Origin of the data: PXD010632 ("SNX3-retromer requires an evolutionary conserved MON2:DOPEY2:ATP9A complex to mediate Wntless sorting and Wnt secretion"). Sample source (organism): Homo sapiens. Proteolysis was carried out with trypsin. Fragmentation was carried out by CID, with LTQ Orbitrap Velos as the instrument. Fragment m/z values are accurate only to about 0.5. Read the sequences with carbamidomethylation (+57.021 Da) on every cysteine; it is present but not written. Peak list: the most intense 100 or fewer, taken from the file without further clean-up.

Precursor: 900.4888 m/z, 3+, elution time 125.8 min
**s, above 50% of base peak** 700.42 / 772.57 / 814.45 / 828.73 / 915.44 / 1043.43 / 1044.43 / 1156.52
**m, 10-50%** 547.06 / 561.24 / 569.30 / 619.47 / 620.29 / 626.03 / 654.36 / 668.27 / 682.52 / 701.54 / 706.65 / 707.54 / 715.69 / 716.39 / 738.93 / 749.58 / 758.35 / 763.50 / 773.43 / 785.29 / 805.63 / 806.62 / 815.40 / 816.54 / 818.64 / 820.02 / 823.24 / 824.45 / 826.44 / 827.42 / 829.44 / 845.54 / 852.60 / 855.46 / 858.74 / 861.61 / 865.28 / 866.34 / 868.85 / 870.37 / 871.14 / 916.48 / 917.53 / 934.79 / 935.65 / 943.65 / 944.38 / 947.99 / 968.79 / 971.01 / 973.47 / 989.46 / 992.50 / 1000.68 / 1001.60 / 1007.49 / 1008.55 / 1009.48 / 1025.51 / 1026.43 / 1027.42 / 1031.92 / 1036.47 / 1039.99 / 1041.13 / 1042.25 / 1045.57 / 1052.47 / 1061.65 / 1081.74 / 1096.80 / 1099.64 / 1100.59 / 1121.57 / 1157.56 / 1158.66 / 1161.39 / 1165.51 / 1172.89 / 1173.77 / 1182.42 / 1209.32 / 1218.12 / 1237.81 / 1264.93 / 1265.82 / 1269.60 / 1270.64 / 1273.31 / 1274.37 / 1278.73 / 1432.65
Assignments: 561.24 -> b5-H2O+ or b9++, 700.42 -> y6+, 701.54 -> y6+ isotope, 772.57 -> b12++, 814.45 -> y7+, 815.40 -> y7+ isotope, 828.73 -> b13++, 870.37 -> b7+, 915.44 -> y8+, 916.48 -> y8+ isotope, 943.65 -> b15++, 989.46 -> b8-H2O+, 1000.68 -> b16++, 1007.49 -> b8+, 1043.43 -> y9+, 1044.43 -> y9+ isotope, 1096.80 -> y18++, 1099.64 -> b18++, 1156.52 -> y10+, 1157.56 -> y10+ isotope, 1161.39 -> y19++, 1218.12 -> y20++, 1237.81 -> b20++, 1269.60 -> y11+, 1270.64 -> y11+ isotope, 1273.31 -> b21++, 1432.65 -> y12+
ID: EK(+8)LEAYQHLFYLLQTNPTYLAK(+8)
Certainty: near certain
Modifications: a heavy SILAC label on K2 and a heavy SILAC label on K22
Elemental formula: C115[13C]12H191N25[15N]4O35
Precursor mass error: +3.9 ppm
Explained intensity: 43%
Cleavages seen: 15 of 21
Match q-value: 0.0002
From protein: Ras GTPase-activating-like protein IQGAP1 (IQGAP1, P46940)
Taxon: Homo sapiens
Order not shown by the fragments: E1-K2, A5-Q7, L9-F10, P17-T18, Y19-L20